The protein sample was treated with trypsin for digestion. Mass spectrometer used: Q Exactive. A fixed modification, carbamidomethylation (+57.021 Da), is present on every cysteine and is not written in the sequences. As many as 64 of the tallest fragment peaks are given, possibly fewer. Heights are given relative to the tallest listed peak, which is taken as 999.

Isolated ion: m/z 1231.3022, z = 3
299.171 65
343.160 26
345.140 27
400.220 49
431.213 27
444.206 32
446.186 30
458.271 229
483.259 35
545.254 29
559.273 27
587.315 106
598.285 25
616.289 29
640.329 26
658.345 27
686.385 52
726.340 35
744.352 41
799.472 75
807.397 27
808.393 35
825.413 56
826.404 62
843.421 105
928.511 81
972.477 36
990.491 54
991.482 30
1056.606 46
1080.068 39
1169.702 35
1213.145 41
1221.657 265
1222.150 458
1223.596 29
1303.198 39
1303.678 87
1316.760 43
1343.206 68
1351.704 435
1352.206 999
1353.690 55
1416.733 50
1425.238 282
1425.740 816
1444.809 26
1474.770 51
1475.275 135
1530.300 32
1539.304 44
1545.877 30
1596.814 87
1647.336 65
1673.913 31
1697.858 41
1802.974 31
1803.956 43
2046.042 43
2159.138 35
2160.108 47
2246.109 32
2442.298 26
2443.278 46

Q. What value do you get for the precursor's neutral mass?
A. With 1.00728 as the proton mass, (m/z − 1.00728) × 3 = 3690.885 Da.

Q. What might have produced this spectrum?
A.
- GQLTTDQVFPYPSVLNEEQTQFLKELVEPVSR (almost certain)

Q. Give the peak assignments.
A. 299.171 = b3 | 343.160 = int. DQV | 345.140 = int. TDQ | 400.220 = b4 | 431.213 = int. LTTD | 444.206 = int. TDQV | 446.186 = int. TTDQ | 458.271 = y4 | 483.259 = b5-H2O | 587.315 = y5 | 598.285 = b6-H2O | 616.289 = b6 | 640.329 = int. PSVLNE | 686.385 = y6 | 726.340 = b7-H2O | 744.352 = b7 | 799.472 = y7 | 825.413 = b8-H2O | 826.404 = b8-NH3 | 843.421 = b8 | 928.511 = y8 | 972.477 = b9-H2O | 990.491 = b9 | 1056.606 = y9 | 1080.068 = y18^2+ | 1169.702 = y10 | 1213.145 = y21-NH3^2+ | 1221.657 = y21^2+ | 1222.150 = y21^2+ iso1 | 1303.198 = y22^2+ | 1316.760 = y11 | 1343.206 = y23-NH3^2+ | 1351.704 = y23^2+ | 1352.206 = y23^2+ iso1 | 1416.733 = y24-NH3^2+ | 1425.238 = y24^2+ | 1425.740 = y24^2+ iso1 | 1444.809 = y12 | 1474.770 = y25^2+ | 1475.275 = y25^2+ iso1 | 1530.300 = y26-NH3^2+ | 1545.877 = y13 | 1673.913 = y14 | 1802.974 = y15 | 2046.042 = y17 | 2159.138 = y18 | 2442.298 = y21

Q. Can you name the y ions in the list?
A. y4, y5, y6, y7, y8, y9, y10, y11, y12, y13, y14, y15, y17, y18, y21, y22, y23, y24 and y25.

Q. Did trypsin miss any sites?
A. Number missed: 1, directly after K24.